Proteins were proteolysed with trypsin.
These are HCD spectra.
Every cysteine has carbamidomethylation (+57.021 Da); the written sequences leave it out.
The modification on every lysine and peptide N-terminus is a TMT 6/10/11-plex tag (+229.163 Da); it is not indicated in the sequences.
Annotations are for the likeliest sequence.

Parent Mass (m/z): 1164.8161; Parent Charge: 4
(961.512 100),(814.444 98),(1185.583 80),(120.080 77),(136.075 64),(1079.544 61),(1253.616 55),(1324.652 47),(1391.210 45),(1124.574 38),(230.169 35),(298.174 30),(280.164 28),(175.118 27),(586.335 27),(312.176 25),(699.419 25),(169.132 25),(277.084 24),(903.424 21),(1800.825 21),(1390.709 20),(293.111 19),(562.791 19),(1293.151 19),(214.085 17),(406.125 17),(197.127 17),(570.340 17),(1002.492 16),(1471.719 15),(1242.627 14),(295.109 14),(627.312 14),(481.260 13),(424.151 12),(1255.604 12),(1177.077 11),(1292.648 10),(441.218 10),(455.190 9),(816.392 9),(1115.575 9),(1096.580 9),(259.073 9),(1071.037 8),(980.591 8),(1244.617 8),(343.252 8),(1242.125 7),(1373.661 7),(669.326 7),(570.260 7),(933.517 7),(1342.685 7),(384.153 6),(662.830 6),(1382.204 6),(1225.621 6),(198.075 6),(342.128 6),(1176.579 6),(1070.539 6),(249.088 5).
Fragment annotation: y1 +R 175.118, y2 +H 312.176, y3 +E 441.218, y4 +E 570.260, y5 +V 669.326, y6 +F 816.392, y7 +S 903.424, y8 +V 1002.492, y9 +I 1115.575, y10 +E 1244.617, y11 +E 1373.661, y15 1800.825, y16++ +K 1079.544, y18++ +PD 1185.583, y19++ +I 1242.125, y20++ +T 1292.648, y22++ +PV 1390.709, b1 +L 343.252, b3 +NE 586.335, b4 +I 699.419, b5 +D 814.444, b6 +F 961.512, b7 +Y 1124.574, b8 +E 1253.616, b9 +A 1324.652, b10 +F 1471.719, y16-H2O++ 1070.539, y16-NH3++ 1071.037, y18-H2O++ 1176.579, y18-NH3++ 1177.077, y22-NH3++ 1382.204, a6 933.517, a7 1096.580, a8 1225.621, internal-PV-CO 169.132, internal-PV 197.127, internal-M(ox)E-CO 249.088, internal-M(ox)E-H2O 259.073, internal-M(ox)E 277.084, internal-PVT-H2O 280.164, internal-YE 293.111, internal-FM(ox) 295.109, internal-PVT 298.174, internal-M(ox)EE 406.125, internal-FM(ox)E 424.151, internal-PDK 570.340, imm(F) 120.080, imm(Y) 136.075, whole tag 230.169, y19++ M+1 1242.627, y20++ M+1 1293.151, y22++ M+1 1391.210
Rank 1: LNEIDFYEAFM(ox)EEPVTIPDKPNSEEEIVSFVEEHR
Confidence: almost certain
Formula: C203[13C]8H317N45[15N]2O69S
Matched intensity: 91%
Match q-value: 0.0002
Observed mass: 4655.235 Da
Order taken from the database: N2-E3, M11-E13, P14-V15, P18-D19, P21-E24